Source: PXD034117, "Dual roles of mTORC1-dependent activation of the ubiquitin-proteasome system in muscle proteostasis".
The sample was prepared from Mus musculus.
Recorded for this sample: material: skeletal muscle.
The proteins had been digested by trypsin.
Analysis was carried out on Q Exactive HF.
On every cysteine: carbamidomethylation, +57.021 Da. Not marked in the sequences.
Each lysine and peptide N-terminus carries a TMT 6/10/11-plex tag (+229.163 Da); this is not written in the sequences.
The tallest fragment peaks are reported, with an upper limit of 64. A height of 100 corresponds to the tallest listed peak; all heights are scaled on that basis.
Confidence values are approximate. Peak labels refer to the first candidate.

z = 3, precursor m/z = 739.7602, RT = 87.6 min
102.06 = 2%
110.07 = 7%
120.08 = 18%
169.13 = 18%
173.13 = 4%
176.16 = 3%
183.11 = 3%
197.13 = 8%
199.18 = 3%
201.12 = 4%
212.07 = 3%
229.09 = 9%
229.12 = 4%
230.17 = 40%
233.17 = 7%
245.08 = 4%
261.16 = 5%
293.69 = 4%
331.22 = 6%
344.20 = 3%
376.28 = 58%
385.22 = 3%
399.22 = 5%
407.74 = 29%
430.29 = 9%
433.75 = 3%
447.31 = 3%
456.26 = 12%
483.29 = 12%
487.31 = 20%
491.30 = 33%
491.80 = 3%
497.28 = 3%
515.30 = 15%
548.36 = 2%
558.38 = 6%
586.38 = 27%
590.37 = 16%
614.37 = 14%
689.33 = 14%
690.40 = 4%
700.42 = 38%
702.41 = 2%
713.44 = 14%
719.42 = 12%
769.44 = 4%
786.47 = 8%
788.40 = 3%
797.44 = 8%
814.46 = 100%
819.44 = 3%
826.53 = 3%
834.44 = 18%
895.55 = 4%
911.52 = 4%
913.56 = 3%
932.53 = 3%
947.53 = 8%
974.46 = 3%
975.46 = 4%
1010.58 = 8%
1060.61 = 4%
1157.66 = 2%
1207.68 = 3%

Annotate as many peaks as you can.
376.28 -> y(1) +K, 491.30 -> y(2) +D, 590.37 -> y(3) +V, 719.42 -> y(4) +E, 834.44 -> y(5) +D, 947.53 -> y(6) +L, 1060.61 -> y(7) +L, 1207.68 -> y(8) +F, 331.22 -> b(1) +T, 430.29 -> b(2) +V, 487.31 -> b(3) +G, 586.38 -> b(4) +V, 700.42 -> b(5) +N, 814.46 -> b(6) +N, 911.52 -> b(7) +P, 1010.58 -> b(8) +V, 1157.66 -> b(9) +F, 797.44 -> b(6)-NH3, 558.38 -> a(4), 786.47 -> a(6), 169.13 -> PV-CO internal, 197.13 -> PV internal, 201.12 -> LD-CO internal, 229.09 -> NN internal, 229.12 -> LD internal, 233.17 -> FL-CO internal, 245.08 -> DE internal, 261.16 -> FL internal, 344.20 -> PVF internal, 102.06 -> E immonium, 120.08 -> F immonium, 230.17 -> intact tag

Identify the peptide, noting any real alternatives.
TVGVNNPVFLLDEVDK
Reliability: 0.99
Probably co-isolated: IGDVVLSIDGISAQGMTHLEAQNK, charge 4, m/z 739.41; its peaks: 515.30 -> b(3), 614.37 -> b(4), 713.44 -> b(5), 826.53 -> b(6), 913.56 -> b(7)